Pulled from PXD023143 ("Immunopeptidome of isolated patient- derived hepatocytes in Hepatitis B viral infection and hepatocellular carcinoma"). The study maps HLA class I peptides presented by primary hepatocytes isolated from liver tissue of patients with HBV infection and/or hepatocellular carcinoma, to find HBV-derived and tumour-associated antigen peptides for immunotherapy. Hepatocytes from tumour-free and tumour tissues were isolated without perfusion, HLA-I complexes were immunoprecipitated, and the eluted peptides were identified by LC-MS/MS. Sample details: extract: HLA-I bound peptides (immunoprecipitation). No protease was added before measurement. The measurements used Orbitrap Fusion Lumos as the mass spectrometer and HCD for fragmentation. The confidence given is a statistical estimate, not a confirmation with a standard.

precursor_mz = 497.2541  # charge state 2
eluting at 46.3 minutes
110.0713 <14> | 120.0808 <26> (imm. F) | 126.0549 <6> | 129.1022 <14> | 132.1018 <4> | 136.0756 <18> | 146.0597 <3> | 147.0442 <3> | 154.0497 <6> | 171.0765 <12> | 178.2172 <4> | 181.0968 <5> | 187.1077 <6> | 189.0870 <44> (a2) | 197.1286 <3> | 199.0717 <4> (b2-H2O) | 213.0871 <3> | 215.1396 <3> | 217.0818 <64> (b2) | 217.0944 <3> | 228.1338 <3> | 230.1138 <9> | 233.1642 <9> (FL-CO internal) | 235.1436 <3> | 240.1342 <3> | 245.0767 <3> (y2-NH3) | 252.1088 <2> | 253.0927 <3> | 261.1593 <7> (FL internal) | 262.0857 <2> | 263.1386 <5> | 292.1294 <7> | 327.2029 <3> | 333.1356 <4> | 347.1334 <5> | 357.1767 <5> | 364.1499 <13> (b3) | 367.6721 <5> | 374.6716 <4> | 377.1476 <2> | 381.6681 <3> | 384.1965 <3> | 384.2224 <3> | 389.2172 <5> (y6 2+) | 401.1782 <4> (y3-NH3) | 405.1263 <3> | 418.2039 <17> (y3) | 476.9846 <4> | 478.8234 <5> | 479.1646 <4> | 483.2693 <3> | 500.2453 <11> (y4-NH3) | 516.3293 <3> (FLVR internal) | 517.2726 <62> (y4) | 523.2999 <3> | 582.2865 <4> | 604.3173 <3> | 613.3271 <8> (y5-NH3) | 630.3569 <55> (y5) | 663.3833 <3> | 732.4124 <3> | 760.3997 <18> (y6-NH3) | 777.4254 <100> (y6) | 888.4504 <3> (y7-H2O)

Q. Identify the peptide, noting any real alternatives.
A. SEFLVREN
Confidence in the match: 0.99

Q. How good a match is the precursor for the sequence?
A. Calculated m/z 497.2536 implies an error of +0.9 ppm.

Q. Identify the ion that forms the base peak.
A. The signal at m/z 777.4254 is annotated y6: the last 6 residues (FLVREN), charge 1+.

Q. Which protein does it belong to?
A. Transcriptional regulator protein Pur-beta (PURB, Q96QR8), residues 121 to 128; it is shared, with other genes numbering 1.

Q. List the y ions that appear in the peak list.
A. y3, y4, y5 and y6.